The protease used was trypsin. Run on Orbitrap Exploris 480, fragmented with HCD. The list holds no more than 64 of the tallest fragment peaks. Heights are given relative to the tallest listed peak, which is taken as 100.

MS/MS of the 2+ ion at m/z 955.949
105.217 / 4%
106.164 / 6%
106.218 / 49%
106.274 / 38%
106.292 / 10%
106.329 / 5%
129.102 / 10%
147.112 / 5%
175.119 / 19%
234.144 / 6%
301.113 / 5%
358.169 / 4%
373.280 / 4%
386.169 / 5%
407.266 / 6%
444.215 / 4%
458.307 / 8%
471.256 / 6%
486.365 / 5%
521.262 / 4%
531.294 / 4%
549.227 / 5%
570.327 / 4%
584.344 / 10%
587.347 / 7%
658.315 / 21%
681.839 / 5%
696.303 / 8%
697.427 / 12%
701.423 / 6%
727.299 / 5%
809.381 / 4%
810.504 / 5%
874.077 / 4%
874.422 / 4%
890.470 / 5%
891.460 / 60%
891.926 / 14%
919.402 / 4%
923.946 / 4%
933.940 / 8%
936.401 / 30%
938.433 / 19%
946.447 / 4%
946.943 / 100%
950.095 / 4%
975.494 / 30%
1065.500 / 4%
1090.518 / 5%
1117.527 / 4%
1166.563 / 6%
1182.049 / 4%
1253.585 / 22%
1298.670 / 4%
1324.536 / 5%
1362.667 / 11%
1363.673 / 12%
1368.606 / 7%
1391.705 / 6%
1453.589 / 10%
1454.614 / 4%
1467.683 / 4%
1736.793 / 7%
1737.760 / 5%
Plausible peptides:
1. ETGRVDYDQMEEVALR: 99%
Mods: none | Formula: C79H127N23O30S | Calculated monoisotopic mass: 1909.8840 Da | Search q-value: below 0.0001
Explained peaks: y(1) (175.119), y(4) (458.307), y(5) (587.347), y(8) (975.494), y(9) (1090.518), y(10) (1253.585), y(11) (1368.606), y(12) (1467.683), b(4) (444.215), b(6) (658.315), b(8) (936.401), b(11) (1324.536), b(12) (1453.589), b(12)++ (727.299), b(15) (1736.793), y(5)-NH3 (570.327), precursor-H2O++ (946.943)